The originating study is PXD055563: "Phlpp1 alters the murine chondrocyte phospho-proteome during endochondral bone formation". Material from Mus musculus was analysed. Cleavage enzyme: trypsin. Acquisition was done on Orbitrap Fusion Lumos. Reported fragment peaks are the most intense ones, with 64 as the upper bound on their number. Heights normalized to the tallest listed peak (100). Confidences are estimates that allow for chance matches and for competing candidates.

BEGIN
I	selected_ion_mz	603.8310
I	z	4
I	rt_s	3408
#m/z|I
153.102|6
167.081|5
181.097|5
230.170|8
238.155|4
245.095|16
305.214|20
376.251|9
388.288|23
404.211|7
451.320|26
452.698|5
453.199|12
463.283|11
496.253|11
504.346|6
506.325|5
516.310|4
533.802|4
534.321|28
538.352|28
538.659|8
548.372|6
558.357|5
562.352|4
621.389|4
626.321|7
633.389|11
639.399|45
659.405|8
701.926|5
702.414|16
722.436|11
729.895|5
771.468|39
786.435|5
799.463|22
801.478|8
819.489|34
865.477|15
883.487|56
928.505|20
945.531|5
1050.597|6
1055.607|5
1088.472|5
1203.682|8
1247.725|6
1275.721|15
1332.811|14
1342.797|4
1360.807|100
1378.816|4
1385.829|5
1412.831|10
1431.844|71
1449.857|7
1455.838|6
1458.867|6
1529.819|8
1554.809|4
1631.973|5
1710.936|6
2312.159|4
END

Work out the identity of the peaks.
451.320: y1, 538.352: y2, 639.399: y3, 786.435: y4, 883.487: y5, 376.251: b1, 463.283: b2, 534.321: b3, 633.389: b4, 729.895: b8^2, 1529.819: b9, 621.389: y3-H2O, 722.436: y4-CH4SO, 819.489: y5-CH4SO, 865.477: y5-H2O, 516.310: b3-H2O, 702.414: b5-H3PO4, 799.463: b6-H3PO4, 928.505: b7-H3PO4, 1360.807: b8-H3PO4, 1431.844: b9-H3PO4, 506.325: a3, 245.095: int. PM[+15.9949], 504.346: int. K[+304.2071]A, 562.352: int. EK[+304.2071], 659.405: int. PEK[+304.2071], 305.214: intact tag

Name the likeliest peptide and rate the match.
[+304.2071]-ASAVS[+79.9663]PEK[+304.2071]APM[+15.9949]TSK[+304.2071]
Estimated confidence: very strong

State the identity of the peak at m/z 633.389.
m/z 633.389 represents b4, namely the first 4 residues (ASAV), charge 1+.

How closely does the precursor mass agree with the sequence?
We calculate m/z 603.8311, so the error is -0.2 ppm.

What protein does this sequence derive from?
Treacle protein (Tcof1, O08784), residues 1212 to 1225.